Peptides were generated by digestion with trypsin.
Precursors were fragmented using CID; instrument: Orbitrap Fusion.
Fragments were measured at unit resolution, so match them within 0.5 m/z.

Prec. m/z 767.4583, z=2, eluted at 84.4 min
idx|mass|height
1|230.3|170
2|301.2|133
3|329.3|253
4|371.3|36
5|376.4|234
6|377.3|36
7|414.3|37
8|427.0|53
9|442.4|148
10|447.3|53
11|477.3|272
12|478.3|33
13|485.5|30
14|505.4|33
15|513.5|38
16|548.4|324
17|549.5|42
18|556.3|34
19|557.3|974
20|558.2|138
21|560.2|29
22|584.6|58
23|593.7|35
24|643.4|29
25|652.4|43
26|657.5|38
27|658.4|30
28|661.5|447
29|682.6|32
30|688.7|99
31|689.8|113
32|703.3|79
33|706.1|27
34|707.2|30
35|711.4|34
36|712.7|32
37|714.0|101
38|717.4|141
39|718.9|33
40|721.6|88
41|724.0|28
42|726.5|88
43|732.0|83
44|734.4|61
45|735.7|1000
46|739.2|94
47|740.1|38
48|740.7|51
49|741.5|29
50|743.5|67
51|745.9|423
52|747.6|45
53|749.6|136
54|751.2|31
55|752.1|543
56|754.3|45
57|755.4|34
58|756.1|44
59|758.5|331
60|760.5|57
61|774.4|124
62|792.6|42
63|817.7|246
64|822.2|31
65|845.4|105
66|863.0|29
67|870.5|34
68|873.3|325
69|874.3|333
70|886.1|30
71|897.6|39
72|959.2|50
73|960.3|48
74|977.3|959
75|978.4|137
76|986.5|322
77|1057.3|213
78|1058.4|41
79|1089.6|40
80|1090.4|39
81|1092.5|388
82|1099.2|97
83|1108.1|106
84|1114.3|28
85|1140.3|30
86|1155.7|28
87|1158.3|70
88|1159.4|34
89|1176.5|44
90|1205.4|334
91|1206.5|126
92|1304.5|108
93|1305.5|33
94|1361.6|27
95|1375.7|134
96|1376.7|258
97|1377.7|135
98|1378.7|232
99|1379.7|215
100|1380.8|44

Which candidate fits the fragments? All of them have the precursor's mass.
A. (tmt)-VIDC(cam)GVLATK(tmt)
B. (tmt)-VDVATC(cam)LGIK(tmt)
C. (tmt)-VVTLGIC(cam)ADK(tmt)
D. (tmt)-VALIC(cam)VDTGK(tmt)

The peptide is (tmt)-VIDC(cam)GVLATK(tmt) (A). Matched b and y ions by option: 18 for A, 5 for B, 4 for C and 5 for D.

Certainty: 0.99
Annotated peaks: y1+ at 376.4; y2+ at 477.3; y3+ at 548.4; y4+ at 661.5; y5+ at 760.5; y6+ at 817.7; y7+ at 977.3; y8+ at 1092.5; y9+ at 1205.4; b1+ at 329.3; b2+ at 442.4; b3+ at 557.3; b4+ at 717.4; b5+ at 774.4; b6+ at 873.3; b7+ at 986.5; y4-H2O+ at 643.4; y5-NH3+ at 743.5; a1+ at 301.2; a2+ at 414.3; precursor-H2O++ at 758.5; y1+ 13C at 377.3; y2+ 13C at 478.3; y3+ 13C at 549.5; b3+ 13C at 558.2; y7+ 13C at 978.4; y9+ 13C at 1206.5